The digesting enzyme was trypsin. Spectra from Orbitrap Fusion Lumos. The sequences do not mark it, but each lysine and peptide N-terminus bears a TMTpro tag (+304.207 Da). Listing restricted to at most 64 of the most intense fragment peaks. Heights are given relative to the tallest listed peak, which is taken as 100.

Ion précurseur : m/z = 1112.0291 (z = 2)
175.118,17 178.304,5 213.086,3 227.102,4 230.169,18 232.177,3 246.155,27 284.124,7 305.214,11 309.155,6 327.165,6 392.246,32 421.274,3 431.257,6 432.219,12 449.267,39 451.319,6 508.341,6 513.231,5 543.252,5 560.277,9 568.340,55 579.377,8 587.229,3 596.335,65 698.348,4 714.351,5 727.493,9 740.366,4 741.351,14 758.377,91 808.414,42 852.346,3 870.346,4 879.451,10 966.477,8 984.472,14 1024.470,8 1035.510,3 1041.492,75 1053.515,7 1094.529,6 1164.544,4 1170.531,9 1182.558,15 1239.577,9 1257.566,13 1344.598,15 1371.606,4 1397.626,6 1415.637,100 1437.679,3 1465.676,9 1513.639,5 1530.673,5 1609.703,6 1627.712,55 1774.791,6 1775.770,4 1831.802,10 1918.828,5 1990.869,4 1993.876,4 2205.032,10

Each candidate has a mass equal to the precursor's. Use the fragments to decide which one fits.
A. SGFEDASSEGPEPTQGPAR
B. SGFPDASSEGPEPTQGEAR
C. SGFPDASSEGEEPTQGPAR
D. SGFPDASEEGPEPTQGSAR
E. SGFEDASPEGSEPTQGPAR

The answer is B.

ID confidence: 0.99
Assigned peaks: 175.118 [y1]; 246.155 [y2]; 432.219 [y4]; 560.277 [y5]; 758.377 [y7]; 984.472 [y9]; 1041.492 [y10]; 1170.531 [y11]; 1257.566 [y12]; 1344.598 [y13]; 1415.637 [y14]; 1530.673 [y15]; 1627.712 [y16]; 1774.791 [y17]; 1831.802 [y18]; 392.246 [b1]; 449.267 [b2]; 596.335 [b3]; 808.414 [b5]; 879.451 [b6]; 966.477 [b7]; 1053.515 [b8]; 1182.558 [b9]; 1239.577 [b10]; 1465.676 [b12]; 543.252 [y5-NH3]; 740.366 [y7-H2O]; 741.351 [y7-NH3]; 1024.470 [y10-NH3]; 1397.626 [y14-H2O]; 1513.639 [y15-NH3]; 1609.703 [y16-H2O]; 431.257 [b2-H2O]; 1035.510 [b8-H2O]; 1164.544 [b9-H2O]; 421.274 [a2]; 568.340 [a3]; 1437.679 [a12]; 213.086 [int. PD]; 227.102 [int. PE]; 284.124 [int. PDA]; 309.155 [int. PTQ-H2O]; 327.165 [int. PTQ]; 513.231 [int. PTQGE]; 587.229 [int. PDASSE]; 305.214 [cleaved tag]